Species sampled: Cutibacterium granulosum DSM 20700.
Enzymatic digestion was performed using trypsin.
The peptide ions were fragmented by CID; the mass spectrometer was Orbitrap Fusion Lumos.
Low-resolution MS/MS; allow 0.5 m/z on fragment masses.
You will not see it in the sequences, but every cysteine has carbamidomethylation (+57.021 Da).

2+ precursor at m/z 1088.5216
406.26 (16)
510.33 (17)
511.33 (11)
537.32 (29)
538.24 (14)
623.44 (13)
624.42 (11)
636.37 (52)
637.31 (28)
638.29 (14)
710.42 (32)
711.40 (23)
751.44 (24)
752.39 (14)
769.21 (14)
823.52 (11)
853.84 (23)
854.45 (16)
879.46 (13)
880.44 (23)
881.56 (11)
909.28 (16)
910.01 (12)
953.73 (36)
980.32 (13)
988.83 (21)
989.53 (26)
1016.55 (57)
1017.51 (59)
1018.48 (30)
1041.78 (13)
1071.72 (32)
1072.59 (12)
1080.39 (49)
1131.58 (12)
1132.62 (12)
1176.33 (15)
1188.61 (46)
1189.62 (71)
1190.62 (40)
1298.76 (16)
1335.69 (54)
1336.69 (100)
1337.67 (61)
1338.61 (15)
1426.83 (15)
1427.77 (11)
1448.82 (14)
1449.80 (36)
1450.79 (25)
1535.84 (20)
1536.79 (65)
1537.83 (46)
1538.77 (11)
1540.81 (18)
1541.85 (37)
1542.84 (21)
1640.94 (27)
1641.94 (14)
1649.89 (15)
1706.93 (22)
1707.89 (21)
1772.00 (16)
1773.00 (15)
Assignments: 406.26 = y3, 510.33 = b6-18, 537.32 = y4, 538.24 = y4 13C, 623.44 = b7-18, 636.37 = y5, 637.31 = y5 13C, 710.42 = b8-18, 751.44 = y6, 752.39 = y6 13C, 823.52 = b9-18, 879.46 = y7, 988.83 = y18^2 or b10, 1016.55 = y8, 1131.58 = y9, 1188.61 = y10, 1335.69 = y11, 1448.82 = y12, 1535.84 = y13, 1540.81 = b15
Putative peptide: SLAAQGLSIFGDHQDVMACR
Confidence: 0.99
Could also be: -
Precursor mass error: +3.9 ppm | Explained intensity: 30% | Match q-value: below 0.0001 | Measured neutral mass: 2175.029 Da